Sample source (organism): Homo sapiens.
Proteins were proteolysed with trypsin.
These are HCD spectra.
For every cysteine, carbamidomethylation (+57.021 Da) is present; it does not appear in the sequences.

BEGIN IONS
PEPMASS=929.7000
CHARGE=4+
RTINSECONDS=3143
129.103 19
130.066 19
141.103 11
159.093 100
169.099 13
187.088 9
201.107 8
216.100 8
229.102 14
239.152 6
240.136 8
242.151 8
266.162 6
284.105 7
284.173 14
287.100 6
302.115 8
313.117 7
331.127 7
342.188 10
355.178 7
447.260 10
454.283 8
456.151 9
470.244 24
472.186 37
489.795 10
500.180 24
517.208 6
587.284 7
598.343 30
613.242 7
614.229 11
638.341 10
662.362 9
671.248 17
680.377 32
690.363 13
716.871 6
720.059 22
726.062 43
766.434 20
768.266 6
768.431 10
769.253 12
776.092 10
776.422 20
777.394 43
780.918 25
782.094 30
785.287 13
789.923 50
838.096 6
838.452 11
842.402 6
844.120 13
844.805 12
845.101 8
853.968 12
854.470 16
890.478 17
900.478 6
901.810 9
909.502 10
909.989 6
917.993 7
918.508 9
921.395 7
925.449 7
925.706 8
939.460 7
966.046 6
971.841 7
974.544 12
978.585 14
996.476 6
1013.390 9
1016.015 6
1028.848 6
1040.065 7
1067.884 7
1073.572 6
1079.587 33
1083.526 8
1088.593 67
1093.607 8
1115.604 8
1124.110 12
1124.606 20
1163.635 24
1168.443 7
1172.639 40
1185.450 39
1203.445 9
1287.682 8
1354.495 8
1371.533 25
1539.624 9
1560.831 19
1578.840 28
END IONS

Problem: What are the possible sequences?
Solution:
- [-17.0265]-QSDWNGDLDGDWPAPMLQKPPYQDGLKPEGIHK | high

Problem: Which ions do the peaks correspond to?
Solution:
ion	m/z
y1-18	129.103
internal PA-28	141.103
imm W	159.093
internal PA	169.099
internal PM-28	201.107
internal PM	229.102
internal LQ	242.151
y2-18	266.162
y2	284.173
internal NGD	287.100
internal DW	302.115
internal PML	342.188
internal WPA	355.178
y4	454.283
internal PMLQ	470.244
a4	472.186
y9^2	489.795
b4	500.180
internal PMLQK	598.343
b5	614.229
internal PAPMLQ	638.341
y6-18	662.362
b6	671.248
y6	680.377
y19^3	726.062
b7-18	768.266
b7-17	769.253
y14-18^2	780.918
y21^3	782.094
y14^2	789.923
y22^3	844.120
y15^2	853.968
y15^2 M+1	854.470
y16^2	917.993
p-17^4	925.449
p-17^4 M+1	925.706
y17^2	974.544
y9	978.585
y18^2	1040.065
y19-18^2	1079.587
y19^2	1088.593
y10	1093.607
y20-17^2	1115.604
y20^2	1124.110
y20^2 M+1	1124.606
y21-18^2	1163.635
y21^2	1172.639
b12-18	1354.495
y14-18	1560.831
y14	1578.840

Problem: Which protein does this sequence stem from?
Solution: Calreticulin-3 (CALR3, Q96L12), residues 240 to 272.

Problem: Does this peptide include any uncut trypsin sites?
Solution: No, none.

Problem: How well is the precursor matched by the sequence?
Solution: Error in ppm: +8.0 (calculated m/z 929.6926).